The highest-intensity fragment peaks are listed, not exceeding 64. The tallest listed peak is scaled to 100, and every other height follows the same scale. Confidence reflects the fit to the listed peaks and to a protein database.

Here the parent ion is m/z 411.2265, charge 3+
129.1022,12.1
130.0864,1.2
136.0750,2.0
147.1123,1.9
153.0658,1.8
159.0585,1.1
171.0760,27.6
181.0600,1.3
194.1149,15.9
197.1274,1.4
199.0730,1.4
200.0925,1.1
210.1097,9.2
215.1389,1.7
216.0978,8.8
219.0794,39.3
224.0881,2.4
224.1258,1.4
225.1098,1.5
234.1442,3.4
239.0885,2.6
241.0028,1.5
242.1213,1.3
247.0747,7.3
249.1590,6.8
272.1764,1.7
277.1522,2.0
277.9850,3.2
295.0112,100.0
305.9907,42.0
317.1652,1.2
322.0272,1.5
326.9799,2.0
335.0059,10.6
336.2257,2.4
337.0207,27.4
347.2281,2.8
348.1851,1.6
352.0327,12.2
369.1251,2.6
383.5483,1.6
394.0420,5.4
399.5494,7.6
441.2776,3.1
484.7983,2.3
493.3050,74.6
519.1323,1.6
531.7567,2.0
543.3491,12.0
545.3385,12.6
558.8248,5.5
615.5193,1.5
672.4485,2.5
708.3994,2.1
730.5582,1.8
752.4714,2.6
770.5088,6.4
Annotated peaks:
147.1123: y1
234.1442: y2
347.2281: y3
543.3491: y5
272.1764: y5^2
336.2257: y6^2
770.5088: y7
493.3050: y9^2
558.8248: y10^2
247.0747: b2
129.1022: y1-18
130.0864: y1-17
215.1389: y4-17^2
441.2776: y8-17^2
219.0794: a2
Top candidate: DMSQVKPVLSK (99%)
Error: -5.3 ppm
Bonds covered: 8 of 10
From protein: C-Jun-amino-terminal kinase-interacting protein 3 (MAPK8IP3, Q9UPT6)
Neutral mass: 1230.658 Da

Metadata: Taxonomy: Homo sapiens. Tandem mass spectra were obtained by HCD.